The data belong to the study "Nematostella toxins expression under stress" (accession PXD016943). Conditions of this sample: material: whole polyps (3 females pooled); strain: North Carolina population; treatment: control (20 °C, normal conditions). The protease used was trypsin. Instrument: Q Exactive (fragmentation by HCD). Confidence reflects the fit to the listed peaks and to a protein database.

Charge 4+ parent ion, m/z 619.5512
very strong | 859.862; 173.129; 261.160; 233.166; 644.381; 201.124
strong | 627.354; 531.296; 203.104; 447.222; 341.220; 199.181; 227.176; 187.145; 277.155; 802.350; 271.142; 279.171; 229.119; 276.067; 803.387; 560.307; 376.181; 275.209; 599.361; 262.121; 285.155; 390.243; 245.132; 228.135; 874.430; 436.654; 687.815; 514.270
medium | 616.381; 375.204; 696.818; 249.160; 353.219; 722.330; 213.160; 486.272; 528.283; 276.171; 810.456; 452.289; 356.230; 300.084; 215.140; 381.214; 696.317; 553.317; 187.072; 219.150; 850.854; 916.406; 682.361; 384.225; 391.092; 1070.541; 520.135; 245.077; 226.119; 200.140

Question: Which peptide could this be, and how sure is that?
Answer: LFVGNLIDC[Carbamidomethyl]DEEEMKEMFKK
Confidence: 0.99
Also possible: none found

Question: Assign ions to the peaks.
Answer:
| m/z | ion |
|---|---|
| 233.166 | a(2) |
| 261.160 | b(2) |
| 271.142 | int(VGN) |
| 275.209 | y(2) |
| 285.155 | int(GNL) |
| 341.220 | int(NLI) |
| 384.225 | int(VGNL) |
| 391.092 | int(DC[Carbamidomethyl]D) |
| 514.270 | b(5)-NH3 |
| 520.135 | int(DC[Carbamidomethyl]DE) |
| 531.296 | b(5) |
| 553.317 | y(4) |
| 616.381 | a(6) |
| 627.354 | b(6)-NH3 |
| 644.381 | b(6) |
| 682.361 | y(5) |
| 722.330 | y(11) 2+ |
| 802.350 | y(12) 2+ |
| 810.456 | y(6) |
| 850.854 | y(13)-H2O 2+ |
| 859.862 | y(13) 2+ |
| 916.406 | y(14) 2+ |
| 1070.541 | y(8) |

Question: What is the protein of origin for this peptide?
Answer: RRM domain-containing protein (NEMVEDRAFT_v1g112507, A7SBS2), residues 12 to 31.

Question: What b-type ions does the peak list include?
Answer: b2, b5 and b6.